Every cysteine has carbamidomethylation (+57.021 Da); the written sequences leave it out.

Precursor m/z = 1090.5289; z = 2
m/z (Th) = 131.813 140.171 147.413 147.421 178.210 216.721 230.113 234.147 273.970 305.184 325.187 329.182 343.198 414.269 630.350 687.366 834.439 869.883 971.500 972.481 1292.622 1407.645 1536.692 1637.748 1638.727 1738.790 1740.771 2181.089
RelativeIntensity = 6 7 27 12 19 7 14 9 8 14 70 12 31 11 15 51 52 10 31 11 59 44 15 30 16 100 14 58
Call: LTQVTTEDGTYHFGPLDASK
Confidence: 0.99
Mods: none; Chemical formula: C96H146N24O34; Theoretical neutral mass: 2179.0433 Da; Mass error: -0.0 ppm; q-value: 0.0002; From protein: Nodal modulator 3 (LOC113501382, A0A7E5WC73); Position in protein: 767-786; Neutral mass: 2179.043 Da; Order taken from the database: L1-Q3, G9-Y11, P15-D17, S19-K20
Peak identities: {"234.147": "y2", "305.184": "y3", "630.350": "y6", "687.366": "y7", "834.439": "y8", "971.500": "y9", "1292.622": "y12", "1407.645": "y13", "1536.692": "y14", "1637.748": "y15", "1738.790": "y16", "869.883": "y16^2", "343.198": "b3", "325.187": "b3-H2O", "230.113": "int. TQ", "329.182": "int. TQV"}

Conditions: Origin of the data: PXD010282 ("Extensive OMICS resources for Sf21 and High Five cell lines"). Organisms in this study: Spodoptera frugiperda and Trichoplusia ni. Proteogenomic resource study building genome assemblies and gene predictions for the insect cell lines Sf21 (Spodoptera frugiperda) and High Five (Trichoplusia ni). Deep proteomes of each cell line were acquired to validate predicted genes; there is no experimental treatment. Conditions of this sample: strain: High Five; material: cells; extract: tryptic peptides, high pH reversed-phase prefractionated; method: MaxQuant Andromeda peak list, HCD FTMS. Cleaved with trypsin. Peaks come from MaxQuant's processed lists, in which most multiply charged fragments are given as 1+.